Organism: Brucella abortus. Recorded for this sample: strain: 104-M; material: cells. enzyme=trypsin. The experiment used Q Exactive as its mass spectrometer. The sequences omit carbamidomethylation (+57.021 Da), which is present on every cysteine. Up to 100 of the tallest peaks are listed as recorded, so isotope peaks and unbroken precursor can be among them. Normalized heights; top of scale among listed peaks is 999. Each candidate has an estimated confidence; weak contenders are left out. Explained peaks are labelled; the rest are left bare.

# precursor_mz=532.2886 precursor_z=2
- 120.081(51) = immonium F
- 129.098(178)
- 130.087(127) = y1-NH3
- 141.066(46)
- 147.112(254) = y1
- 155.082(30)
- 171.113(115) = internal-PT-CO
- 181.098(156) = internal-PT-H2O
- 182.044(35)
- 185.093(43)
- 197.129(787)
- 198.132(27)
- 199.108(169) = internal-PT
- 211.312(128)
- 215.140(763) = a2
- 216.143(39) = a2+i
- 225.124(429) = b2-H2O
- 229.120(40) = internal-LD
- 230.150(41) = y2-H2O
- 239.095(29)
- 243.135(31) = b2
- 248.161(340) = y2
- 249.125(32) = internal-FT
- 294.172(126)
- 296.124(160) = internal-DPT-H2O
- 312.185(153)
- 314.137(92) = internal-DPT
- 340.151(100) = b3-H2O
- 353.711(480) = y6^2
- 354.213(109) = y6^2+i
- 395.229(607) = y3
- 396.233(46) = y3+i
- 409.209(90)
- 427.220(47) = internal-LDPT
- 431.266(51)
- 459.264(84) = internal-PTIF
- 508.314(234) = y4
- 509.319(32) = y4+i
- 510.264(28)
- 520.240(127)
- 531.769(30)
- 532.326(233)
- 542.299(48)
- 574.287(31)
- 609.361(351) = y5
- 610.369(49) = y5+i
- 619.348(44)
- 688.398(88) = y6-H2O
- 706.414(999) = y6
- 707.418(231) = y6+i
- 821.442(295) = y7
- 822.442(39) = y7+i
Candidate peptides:
1. ELDPTIFTK, probability 99%
PTMs: none
Error: +2.7 ppm
Matched intensity: 75%
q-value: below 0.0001
Protein: Lipoyl synthase (lipA, Q57D15)
Species: Brucella abortus
Residues whose order the peaks leave open: E1-L2